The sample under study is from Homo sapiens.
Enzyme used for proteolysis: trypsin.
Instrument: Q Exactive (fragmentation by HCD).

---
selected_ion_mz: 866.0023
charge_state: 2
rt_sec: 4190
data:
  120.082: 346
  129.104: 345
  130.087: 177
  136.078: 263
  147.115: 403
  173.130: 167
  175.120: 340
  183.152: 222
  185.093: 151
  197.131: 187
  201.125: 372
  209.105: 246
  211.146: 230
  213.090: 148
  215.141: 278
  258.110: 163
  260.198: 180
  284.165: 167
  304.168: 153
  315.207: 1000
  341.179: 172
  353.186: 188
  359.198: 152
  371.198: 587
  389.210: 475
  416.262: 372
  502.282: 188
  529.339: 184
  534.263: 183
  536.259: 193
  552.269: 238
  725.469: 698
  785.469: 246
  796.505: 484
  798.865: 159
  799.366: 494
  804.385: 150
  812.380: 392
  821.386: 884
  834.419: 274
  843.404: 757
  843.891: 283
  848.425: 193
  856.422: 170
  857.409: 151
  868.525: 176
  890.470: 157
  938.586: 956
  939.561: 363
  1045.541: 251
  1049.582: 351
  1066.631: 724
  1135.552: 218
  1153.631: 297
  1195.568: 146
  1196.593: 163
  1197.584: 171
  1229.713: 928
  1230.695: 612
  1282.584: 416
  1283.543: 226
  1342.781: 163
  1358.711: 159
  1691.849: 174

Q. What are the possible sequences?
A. ISSTLYQAAAPVLTPAK
Match probability: 99%
Close rivals: n/a

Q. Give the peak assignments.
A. 147.12 y1, 315.21 y3, 416.26 y4, 529.34 y5, 725.47 y7, 796.51 y8, 938.59 y10, 1066.63 y11, 1229.71 y12, 1342.78 y13, 201.13 b2, 389.21 b4, 502.28 b5, 129.10 y1-18, 130.09 y1-17, 1049.58 y11-17, 371.20 b4-18, 173.13 a2, 136.08 immonium Y

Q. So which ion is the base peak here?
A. The peak at m/z 315.207 is y3: the last 3 residues (PAK), charge 1+.